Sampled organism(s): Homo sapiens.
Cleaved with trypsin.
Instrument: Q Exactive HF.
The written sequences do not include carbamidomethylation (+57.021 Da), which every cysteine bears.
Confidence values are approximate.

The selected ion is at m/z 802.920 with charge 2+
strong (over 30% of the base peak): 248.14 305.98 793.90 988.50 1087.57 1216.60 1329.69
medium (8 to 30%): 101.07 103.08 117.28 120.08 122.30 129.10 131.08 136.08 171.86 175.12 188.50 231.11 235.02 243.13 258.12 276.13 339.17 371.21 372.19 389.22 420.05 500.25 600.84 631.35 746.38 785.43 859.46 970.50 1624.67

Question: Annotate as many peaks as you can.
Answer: 631.35 y5 | 988.50 y8 | 1087.57 y9 | 1216.60 y10 | 276.13 b2 | 389.22 b3 | 746.38 b6 | 859.46 b7 | 1329.69 b11 | 129.10 y1-H2O | 970.50 y8-H2O | 258.12 b2-H2O | 371.21 b3-H2O | 372.19 b3-NH3 | 500.25 b4-H2O | 101.07 a1 | 248.14 a2 | 793.90 parent-H2O++ | 243.13 internal-LE | 120.08 imm F

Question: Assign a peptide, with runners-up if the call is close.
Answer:
* QFLEVELDQAREK (prob. 99%)

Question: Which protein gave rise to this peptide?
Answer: Nuclear mitotic apparatus protein 1 (NUMA1, Q14980), residues 1463 to 1475.